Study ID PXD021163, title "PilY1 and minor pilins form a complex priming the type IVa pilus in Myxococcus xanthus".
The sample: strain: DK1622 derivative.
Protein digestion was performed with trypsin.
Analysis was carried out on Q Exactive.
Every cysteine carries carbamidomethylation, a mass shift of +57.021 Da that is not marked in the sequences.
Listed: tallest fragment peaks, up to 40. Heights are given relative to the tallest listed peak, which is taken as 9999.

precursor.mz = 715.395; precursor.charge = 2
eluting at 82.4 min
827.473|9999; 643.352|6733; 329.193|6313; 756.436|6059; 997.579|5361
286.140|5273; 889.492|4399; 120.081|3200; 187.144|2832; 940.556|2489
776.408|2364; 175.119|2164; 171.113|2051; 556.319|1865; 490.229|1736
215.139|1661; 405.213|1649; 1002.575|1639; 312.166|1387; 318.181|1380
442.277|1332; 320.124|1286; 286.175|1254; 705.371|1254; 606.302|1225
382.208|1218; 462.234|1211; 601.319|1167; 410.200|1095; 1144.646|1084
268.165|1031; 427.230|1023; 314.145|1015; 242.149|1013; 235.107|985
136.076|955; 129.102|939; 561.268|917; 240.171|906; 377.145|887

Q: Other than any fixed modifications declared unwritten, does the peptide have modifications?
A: Negative.

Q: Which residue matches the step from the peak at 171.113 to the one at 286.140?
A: A difference of 115.027 is observed; it matches aspartate (D), residue mass 115.027.

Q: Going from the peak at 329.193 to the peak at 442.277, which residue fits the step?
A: That is a gap of 113.084, so it matches leucine or isoleucine (L/I) (residue mass 113.084).

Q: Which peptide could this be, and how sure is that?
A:
- LGDFGLALSNLPGR | very strong

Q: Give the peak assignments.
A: 827.473 [y8] | 643.352 [y6] | 329.193 [y3] | 756.436 [y7] | 997.579 [y10] | 286.140 [b3] | 120.081 [imm. F] | 940.556 [y9] | 175.119 [y1] | 171.113 [b2] | 556.319 [y5] | 490.229 [b5] | 312.166 [y3-17] | 318.181 [internal-FGL] | 442.277 [y4] | 320.124 [internal-GDF] | 382.208 [internal-NLPG] | 462.234 [a5] | 1144.646 [y11] | 268.165 [internal-LPG] | 242.149 [internal-GLA] | 377.145 [internal-GDFG]

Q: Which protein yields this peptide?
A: non-specific serine/threonine protein kinase (MXAN_1234, Q1DCY0), residues 203 to 216 (other genes whose proteins hold it: 1).

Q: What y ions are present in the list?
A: y1, y3, y4, y5, y6, y7, y8, y9, y10 and y11.

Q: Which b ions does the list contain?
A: b2, b3 and b5.